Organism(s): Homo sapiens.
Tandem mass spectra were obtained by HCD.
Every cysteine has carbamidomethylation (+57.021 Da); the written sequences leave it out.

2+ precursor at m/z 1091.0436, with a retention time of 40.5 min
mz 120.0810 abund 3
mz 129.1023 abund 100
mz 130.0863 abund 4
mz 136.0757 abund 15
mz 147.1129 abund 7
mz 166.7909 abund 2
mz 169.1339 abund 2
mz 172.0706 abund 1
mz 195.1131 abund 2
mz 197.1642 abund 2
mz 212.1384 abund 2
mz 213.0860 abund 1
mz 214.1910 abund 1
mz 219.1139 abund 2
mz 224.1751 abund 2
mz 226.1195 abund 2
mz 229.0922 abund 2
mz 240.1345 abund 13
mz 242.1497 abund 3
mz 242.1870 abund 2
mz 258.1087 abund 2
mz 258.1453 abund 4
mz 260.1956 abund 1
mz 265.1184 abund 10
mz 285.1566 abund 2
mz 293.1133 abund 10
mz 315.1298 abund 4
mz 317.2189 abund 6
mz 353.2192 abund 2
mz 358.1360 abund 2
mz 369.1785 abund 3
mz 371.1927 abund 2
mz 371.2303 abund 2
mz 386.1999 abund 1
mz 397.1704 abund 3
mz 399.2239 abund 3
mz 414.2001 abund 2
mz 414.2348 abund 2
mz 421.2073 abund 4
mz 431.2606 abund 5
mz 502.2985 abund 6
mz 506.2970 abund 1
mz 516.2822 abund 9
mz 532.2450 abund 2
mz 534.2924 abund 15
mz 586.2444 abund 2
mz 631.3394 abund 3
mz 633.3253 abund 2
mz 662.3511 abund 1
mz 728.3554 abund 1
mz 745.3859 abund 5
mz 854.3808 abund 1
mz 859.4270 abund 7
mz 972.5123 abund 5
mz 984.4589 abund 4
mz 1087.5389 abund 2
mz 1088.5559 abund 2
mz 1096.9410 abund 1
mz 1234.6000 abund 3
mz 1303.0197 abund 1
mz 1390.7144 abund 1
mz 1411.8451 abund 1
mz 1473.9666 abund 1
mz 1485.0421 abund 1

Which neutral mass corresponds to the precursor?
The neutral mass is 2180.073 Da, from (m/z − 1.00728) × 2.

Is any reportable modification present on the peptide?
No reportable modification.

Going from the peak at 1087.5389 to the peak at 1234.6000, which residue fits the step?
The gap equals 147.0611 and corresponds to phenylalanine (F), which has a residue mass of 147.0684.

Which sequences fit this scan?
YEKIQEGVFDINNEANGIK
Estimated probability: 0.99

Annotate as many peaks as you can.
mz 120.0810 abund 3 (imm(F))
mz 129.1023 abund 100 (y1-H2O)
mz 130.0863 abund 4 (y1-NH3)
mz 136.0757 abund 15 (imm(Y))
mz 147.1129 abund 7 (y1)
mz 166.7909 abund 2 (?)
mz 169.1339 abund 2 (?)
mz 172.0706 abund 1 (?)
mz 195.1131 abund 2 (?)
mz 197.1642 abund 2 (?)
mz 212.1384 abund 2 (?)
mz 213.0860 abund 1 (?)
mz 214.1910 abund 1 (?)
mz 219.1139 abund 2 (?)
mz 224.1751 abund 2 (?)
mz 226.1195 abund 2 (?)
mz 229.0922 abund 2 (?)
mz 240.1345 abund 13 (?)
mz 242.1497 abund 3 (?)
mz 242.1870 abund 2 (y2-H2O)
mz 258.1087 abund 2 (?)
mz 258.1453 abund 4 (?)
mz 260.1956 abund 1 (y2)
mz 265.1184 abund 10 (a2)
mz 285.1566 abund 2 (internal NGI)
mz 293.1133 abund 10 (b2)
mz 315.1298 abund 4 (internal QEG)
mz 317.2189 abund 6 (y3)
mz 353.2192 abund 2 (internal EKI-H2O)
mz 358.1360 abund 2 (internal NNE)
mz 369.1785 abund 3 (?)
mz 371.1927 abund 2 (internal IQE)
mz 371.2303 abund 2 (internal EKI)
mz 386.1999 abund 1 (?)
mz 397.1704 abund 3 (?)
mz 399.2239 abund 3 (?)
mz 414.2001 abund 2 (internal QEGV)
mz 414.2348 abund 2 (y4-NH3)
mz 421.2073 abund 4 (b3)
mz 431.2606 abund 5 (y4)
mz 502.2985 abund 6 (y5)
mz 506.2970 abund 1 (a4)
mz 516.2822 abund 9 (b4-H2O)
mz 532.2450 abund 2 (?)
mz 534.2924 abund 15 (b4)
mz 586.2444 abund 2 (?)
mz 631.3394 abund 3 (y6)
mz 633.3253 abund 2 (?)
mz 662.3511 abund 1 (b5)
mz 728.3554 abund 1 (y7-NH3)
mz 745.3859 abund 5 (y7)
mz 854.3808 abund 1 (?)
mz 859.4270 abund 7 (y8)
mz 972.5123 abund 5 (y9)
mz 984.4589 abund 4 (?)
mz 1087.5389 abund 2 (y10)
mz 1088.5559 abund 2 (?)
mz 1096.9410 abund 1 (?)
mz 1234.6000 abund 3 (y11)
mz 1303.0197 abund 1 (?)
mz 1390.7144 abund 1 (?)
mz 1411.8451 abund 1 (?)
mz 1473.9666 abund 1 (?)
mz 1485.0421 abund 1 (?)

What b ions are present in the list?
b2, b3, b4 and b5.

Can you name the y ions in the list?
y1, y2, y3, y4, y5, y6, y7, y8, y9, y10 and y11.